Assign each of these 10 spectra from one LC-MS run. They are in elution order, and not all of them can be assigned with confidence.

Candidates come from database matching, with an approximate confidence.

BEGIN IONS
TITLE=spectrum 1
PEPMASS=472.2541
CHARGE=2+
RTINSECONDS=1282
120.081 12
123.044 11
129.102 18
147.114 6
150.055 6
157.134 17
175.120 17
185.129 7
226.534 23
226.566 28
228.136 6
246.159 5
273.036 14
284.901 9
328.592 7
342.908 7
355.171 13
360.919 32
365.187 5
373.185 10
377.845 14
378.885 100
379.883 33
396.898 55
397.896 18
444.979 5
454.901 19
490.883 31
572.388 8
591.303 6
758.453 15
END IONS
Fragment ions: none made
Putative peptide: unknown

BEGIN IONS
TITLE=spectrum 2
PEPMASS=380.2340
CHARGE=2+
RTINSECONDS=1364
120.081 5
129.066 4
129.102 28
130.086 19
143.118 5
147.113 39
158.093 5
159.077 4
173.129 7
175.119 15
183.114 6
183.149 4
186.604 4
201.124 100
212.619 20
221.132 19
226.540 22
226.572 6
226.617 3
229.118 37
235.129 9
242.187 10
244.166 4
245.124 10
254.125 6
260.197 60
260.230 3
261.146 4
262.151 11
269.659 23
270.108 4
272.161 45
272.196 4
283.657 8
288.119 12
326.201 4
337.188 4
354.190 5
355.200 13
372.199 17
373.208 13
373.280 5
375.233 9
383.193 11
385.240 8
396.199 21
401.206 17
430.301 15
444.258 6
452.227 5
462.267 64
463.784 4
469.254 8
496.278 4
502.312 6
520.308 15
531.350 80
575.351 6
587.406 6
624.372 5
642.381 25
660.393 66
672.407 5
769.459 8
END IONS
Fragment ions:
mz,ion
201.124,a2
531.350,y5
660.393,y6
260.197,y2
272.161,int. TGI
147.113,y1
229.118,b2
129.102,y1-H2O
642.381,y6-H2O
130.086,y1-NH3
401.206,int. ETGI
430.301,y4
288.119,int. ETG
242.187,y2-H2O
373.280,y3
270.108,int. ETG-H2O
159.077,int. TG
Putative peptide: VETGIIK
P(correct): 95%
Molecular formula: C34H62N8O11 | Calculated monoisotopic mass: 758.4538 Da
Apparently also in the isolation window: TNRPPISLSR, charge 3, m/z 380.89; its peaks: y1 175.119, y2 262.151, b3 372.199, y3 375.233, y4 462.267, b4 469.254, y5 575.351, y6 672.407, y7 769.459

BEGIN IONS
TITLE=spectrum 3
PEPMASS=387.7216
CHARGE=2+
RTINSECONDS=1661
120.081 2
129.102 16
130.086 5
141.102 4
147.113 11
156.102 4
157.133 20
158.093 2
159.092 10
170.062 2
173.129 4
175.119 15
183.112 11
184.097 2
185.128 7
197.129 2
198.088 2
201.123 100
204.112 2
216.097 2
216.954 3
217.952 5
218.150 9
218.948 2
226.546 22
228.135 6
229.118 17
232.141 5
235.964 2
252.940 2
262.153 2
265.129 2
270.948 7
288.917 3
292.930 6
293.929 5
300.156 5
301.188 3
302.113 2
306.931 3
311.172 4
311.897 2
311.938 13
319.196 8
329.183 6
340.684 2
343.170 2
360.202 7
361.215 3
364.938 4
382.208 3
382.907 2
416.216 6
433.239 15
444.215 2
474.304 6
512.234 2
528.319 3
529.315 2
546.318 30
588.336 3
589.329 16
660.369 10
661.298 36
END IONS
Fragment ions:
mz,ion
201.123,a2
546.318,y5
229.118,b2
129.102,y1-H2O
433.239,y4
147.113,y1
218.150,y2
319.196,y3
416.216,y4-NH3
329.183,int. LNT
130.086,y1-NH3
311.172,int. LNT-H2O
528.319,y5-H2O
301.188,y3-H2O
Putative peptide: DLLNTAK
P(correct): 85%
Molecular formula: C33H59N9O12 | Calculated monoisotopic mass: 773.4283 Da

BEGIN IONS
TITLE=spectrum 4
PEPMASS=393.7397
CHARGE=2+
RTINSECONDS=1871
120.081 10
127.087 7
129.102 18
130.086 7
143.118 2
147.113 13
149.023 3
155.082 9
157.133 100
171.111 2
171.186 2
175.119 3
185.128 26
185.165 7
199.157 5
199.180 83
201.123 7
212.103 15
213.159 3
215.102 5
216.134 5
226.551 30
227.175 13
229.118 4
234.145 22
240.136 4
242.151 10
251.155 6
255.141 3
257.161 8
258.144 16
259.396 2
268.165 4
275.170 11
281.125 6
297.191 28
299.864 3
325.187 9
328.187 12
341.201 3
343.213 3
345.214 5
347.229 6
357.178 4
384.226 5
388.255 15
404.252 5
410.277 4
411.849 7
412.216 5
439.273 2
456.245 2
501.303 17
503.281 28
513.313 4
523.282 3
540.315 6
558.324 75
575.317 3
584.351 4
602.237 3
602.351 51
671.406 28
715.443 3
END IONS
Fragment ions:
mz,ion
157.133,a2
602.351,y5
503.281,y4
185.128,b2
129.102,y1-H2O
258.144,y2-NH3
388.255,y3
147.113,y1
328.187,int. LVD
275.170,y2
257.161,y2-H2O
130.086,y1-NH3
357.178,int. DLQ
456.245,int. VDLQ
Putative peptide: ALVDLQK
P(correct): 95%
Molecular formula: C35H63N9O11 | Calculated monoisotopic mass: 785.4647 Da
Apparently also in the isolation window: LLGPGLSK, charge 2, m/z 392.75; its peaks: b2 227.175, y2 234.145, y3 347.229, y4 404.252, y5 501.303, y6 558.324, y7 671.406

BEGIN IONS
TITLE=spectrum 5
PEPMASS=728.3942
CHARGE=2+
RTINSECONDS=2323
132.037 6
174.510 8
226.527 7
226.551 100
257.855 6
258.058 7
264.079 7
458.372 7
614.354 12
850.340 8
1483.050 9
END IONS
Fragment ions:
mz,ion
614.354,y6
Putative peptide: EGDAIRVTGAELPK
P(correct): 60%

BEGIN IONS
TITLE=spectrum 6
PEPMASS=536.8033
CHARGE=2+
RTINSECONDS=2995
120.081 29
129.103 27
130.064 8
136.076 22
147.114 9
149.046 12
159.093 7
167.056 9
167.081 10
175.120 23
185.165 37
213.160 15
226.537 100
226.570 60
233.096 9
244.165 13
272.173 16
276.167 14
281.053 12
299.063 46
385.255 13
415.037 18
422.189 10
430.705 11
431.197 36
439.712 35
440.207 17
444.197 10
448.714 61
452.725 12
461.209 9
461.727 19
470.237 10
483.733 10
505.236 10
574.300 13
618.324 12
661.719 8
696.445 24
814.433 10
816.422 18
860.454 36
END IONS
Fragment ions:
mz,ion
185.165,a2
860.454,y7
175.120,y1
213.160,b2
276.167,y2
618.324,y5
505.236,y4
Putative peptide: VLELINDTR
P(correct): 85%
Molecular formula: C46H81N13O16 | Calculated monoisotopic mass: 1071.5924 Da

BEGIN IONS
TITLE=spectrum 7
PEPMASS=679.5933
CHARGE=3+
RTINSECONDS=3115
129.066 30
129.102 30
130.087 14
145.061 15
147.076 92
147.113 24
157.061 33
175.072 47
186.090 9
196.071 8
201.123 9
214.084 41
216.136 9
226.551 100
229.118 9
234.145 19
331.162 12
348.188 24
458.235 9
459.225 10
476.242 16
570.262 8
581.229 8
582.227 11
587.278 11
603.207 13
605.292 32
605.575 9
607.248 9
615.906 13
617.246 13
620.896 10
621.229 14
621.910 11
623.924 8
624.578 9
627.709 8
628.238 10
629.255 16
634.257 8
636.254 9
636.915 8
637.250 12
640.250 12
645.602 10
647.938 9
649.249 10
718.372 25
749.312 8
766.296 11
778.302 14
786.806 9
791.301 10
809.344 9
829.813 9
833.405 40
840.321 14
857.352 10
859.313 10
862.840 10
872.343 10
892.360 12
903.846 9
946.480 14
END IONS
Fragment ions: none made
Putative peptide: unknown

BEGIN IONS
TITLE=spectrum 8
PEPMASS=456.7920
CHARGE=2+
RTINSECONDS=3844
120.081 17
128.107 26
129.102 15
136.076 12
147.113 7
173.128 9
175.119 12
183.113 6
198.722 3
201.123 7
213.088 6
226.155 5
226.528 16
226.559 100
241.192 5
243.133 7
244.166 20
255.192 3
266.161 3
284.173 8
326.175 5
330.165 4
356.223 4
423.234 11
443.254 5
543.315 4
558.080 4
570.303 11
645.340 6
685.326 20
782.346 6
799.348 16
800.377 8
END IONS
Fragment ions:
mz,ion
244.166,y2
129.102,y1-H2O
173.128,a2
147.113,y1
201.123,b2
183.113,b2-H2O
443.254,b4
226.155,y2-H2O
Putative peptide: LSLELIPK
P(correct): 75%

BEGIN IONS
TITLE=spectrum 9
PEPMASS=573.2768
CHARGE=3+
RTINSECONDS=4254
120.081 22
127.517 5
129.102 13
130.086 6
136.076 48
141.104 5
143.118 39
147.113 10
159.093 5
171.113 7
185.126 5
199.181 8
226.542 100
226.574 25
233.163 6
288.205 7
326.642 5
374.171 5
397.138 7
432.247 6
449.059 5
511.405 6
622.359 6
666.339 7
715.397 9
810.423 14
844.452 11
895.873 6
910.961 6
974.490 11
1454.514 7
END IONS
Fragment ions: none made
Putative peptide: unknown

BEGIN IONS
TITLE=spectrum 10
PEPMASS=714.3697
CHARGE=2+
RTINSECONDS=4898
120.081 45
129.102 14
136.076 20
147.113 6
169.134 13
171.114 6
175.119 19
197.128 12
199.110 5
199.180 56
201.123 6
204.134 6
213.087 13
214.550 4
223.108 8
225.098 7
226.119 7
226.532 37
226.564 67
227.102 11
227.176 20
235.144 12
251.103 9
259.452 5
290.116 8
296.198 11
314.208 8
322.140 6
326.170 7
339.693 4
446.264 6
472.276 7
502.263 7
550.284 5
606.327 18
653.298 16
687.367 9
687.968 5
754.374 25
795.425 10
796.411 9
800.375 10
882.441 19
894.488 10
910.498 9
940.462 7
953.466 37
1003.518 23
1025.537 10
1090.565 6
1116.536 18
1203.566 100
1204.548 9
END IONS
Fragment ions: none made
Putative peptide: none found

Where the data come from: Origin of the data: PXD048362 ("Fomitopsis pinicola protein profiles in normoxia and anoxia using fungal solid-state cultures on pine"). Sample origin: Fomitopsis pinicola. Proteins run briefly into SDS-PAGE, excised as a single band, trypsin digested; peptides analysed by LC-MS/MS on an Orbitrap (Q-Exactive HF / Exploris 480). enzyme=trypsin. What were the spectra measured on? Orbitrap Exploris 480.